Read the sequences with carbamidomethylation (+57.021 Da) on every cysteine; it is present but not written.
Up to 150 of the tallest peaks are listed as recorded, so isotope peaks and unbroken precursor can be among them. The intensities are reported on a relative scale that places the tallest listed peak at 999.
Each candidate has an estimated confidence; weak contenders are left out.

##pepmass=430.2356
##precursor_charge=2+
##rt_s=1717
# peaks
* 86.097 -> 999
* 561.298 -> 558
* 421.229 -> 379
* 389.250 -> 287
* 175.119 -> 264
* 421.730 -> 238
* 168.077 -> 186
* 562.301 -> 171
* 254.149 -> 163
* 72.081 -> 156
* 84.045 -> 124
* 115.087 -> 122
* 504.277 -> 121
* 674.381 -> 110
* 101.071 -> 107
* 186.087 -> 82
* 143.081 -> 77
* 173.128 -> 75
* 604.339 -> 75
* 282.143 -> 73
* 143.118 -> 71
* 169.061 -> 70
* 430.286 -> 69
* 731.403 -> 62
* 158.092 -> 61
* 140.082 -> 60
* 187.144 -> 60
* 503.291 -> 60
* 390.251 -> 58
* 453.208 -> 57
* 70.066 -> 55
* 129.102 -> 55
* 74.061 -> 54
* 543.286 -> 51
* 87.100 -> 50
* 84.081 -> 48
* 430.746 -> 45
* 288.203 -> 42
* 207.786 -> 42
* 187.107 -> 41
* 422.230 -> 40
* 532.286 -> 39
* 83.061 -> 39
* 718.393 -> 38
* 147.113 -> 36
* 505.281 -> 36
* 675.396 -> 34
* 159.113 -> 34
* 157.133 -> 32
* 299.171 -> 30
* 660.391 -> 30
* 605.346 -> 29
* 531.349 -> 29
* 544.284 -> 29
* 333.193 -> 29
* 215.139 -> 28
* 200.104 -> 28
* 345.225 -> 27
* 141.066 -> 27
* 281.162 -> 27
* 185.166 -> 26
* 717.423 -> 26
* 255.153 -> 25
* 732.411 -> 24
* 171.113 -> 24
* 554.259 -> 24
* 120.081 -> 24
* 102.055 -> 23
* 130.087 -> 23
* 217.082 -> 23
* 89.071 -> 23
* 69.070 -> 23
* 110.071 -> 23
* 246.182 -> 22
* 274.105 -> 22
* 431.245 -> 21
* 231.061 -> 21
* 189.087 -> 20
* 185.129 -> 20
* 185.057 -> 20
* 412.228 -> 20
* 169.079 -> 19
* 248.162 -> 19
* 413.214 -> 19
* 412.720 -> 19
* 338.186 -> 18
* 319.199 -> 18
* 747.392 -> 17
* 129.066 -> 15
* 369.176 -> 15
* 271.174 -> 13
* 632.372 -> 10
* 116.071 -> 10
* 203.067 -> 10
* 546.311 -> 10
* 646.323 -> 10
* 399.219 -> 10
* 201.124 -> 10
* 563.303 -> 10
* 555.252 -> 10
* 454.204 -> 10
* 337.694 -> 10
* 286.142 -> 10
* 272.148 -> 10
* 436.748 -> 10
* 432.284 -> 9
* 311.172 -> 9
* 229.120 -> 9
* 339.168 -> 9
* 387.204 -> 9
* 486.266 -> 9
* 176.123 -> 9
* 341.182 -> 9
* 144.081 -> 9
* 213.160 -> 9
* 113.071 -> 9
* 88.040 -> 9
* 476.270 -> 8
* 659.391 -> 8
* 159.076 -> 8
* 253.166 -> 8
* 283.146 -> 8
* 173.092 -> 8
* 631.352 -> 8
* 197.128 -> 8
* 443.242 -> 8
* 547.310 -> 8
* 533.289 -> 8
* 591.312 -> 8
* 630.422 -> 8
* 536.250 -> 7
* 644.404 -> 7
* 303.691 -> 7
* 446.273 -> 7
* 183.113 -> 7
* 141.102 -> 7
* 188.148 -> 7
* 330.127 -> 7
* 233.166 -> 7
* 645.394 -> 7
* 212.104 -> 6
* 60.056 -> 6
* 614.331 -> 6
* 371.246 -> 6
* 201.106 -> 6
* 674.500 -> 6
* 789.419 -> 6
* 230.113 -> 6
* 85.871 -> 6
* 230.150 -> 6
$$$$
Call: QGIGDTIR
Estimated confidence: very high
Elemental formula: C35H62N12O13; Calculated mass: 858.4559 Da; Mass error: +0.8 ppm; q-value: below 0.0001; Protein match: 4-hydroxy-3-methylbut-2-en-1-yl diphosphate synthase (flavodoxin) (ispG, A0A9R0U7D7); Protein's organism: Amycolatopsis mediterranei; Neutral mass: 858.457 Da
Fragment annotation: 175.119 y1; 288.203 y2; 389.250 y3; 504.277 y4; 561.298 y5; 674.381 y6; 337.694 y6(2+); 731.403 y7; 186.087 b2; 299.171 b3; 486.266 y4-18; 543.286 y5-18; 272.148 y5-18(2+); 168.077 b2-18; 169.061 b2-17; 281.162 b3-18; 282.143 b3-17; 339.168 b4-17; 453.208 b5-18; 554.259 b6-18; 101.071 a1; 158.092 a2; 271.174 a3; 421.229 prec-18(2+); 143.118 int GI-28; 171.113 int GI; 187.144 int TI-28; 189.087 int DT-28; 197.128 int TI-18; 215.139 int TI; 217.082 int DT; 274.105 int GDT; 74.061 immonium T; 84.045 immonium Q-17; 86.097 immonium L/I; 88.040 immonium D; 87.100 immonium L/I M+1; 169.079 b2-18 M+1; 176.123 y1 M+1; 188.148 int TI-28 M+1; 283.146 b3-17 M+1; 390.251 y3 M+1; 421.730 prec-18(2+) M+1; 422.230 prec-18(2+) M+2; 505.281 y4 M+1; 562.301 y5 M+1; 563.303 y5 M+2; 732.411 y7 M+1

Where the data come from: Sample origin: Amycolatopsis mediterranei S699. Recorded for this sample: material: cells. Proteins were subjected to digestion with trypsin. Instrument for these spectra: Q Exactive.